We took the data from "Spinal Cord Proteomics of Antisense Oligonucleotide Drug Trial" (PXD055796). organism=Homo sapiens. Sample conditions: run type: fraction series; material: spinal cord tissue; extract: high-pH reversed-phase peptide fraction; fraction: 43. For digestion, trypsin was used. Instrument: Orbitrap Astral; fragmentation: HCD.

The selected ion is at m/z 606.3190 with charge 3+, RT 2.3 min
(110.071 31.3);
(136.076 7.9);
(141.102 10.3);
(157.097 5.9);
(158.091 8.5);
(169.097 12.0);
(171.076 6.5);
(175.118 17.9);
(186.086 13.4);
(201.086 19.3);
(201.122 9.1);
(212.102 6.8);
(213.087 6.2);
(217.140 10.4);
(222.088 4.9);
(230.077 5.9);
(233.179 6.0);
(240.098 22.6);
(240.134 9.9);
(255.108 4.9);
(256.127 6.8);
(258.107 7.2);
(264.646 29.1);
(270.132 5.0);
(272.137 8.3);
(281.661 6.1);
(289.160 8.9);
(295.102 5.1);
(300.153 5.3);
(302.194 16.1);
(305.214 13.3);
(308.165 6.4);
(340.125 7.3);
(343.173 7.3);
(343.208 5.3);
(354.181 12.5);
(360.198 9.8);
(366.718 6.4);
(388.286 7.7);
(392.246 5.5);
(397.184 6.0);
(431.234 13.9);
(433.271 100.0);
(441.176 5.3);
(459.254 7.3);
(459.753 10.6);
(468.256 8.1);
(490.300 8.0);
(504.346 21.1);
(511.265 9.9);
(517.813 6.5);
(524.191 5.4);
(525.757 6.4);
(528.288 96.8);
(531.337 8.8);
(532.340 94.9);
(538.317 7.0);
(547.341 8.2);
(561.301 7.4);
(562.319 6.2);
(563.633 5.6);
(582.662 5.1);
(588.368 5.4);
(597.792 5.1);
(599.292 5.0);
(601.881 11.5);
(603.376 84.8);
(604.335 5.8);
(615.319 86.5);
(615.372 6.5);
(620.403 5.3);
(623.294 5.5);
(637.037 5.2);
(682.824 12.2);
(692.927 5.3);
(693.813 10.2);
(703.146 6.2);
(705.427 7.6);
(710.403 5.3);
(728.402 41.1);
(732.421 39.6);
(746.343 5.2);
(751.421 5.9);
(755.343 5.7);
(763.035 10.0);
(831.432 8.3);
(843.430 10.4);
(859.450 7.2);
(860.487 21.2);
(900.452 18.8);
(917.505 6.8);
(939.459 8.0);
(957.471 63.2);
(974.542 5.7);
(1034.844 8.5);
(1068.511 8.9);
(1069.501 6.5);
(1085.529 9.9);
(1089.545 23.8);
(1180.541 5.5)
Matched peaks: 141.102 (internal PA-CO), 158.091 (y1-NH3), 169.097 (internal PA), 175.118 (y1), 186.086 (internal QG), 201.086 (internal AE), 201.122 (internal LS), 230.077 (internal GGD), 240.098 (internal EQ-H2O), 240.134 (internal PAA), 256.127 (internal SPA), 258.107 (internal EQ), 264.646 (y5++), 272.137 (y2-NH3), 289.160 (y2), 300.153 (internal VAE), 305.214 (cleaved tag), 308.165 (y6++), 343.173 (y3-NH3), 360.198 (y3), 431.234 (y4), 433.271 (b1), 504.346 (a2), 511.265 (y5-NH3), 528.288 (y5), 532.340 (b2), 603.376 (b3), 615.319 (y6), 728.402 (y7), 732.421 (b4), 843.430 (y8), 900.452 (y9), 917.505 (b6), 939.459 (y10-H2O), 957.471 (y10), 1068.511 (y11-NH3), 1085.529 (y11), 1089.545 (b8)
Putative peptide: (+304.21)-QVAEQGGDLSPAANR (prob. 0.99)
Precursor error: -2.6 ppm; Explained intensity: 67%; Bonds covered: 14 of 14; Protein: Serine/threonine-protein kinase 10 (STK10, O94804); Position in protein: 429-443; Species: Homo sapiens; Precursor neutral mass: 1815.935 Da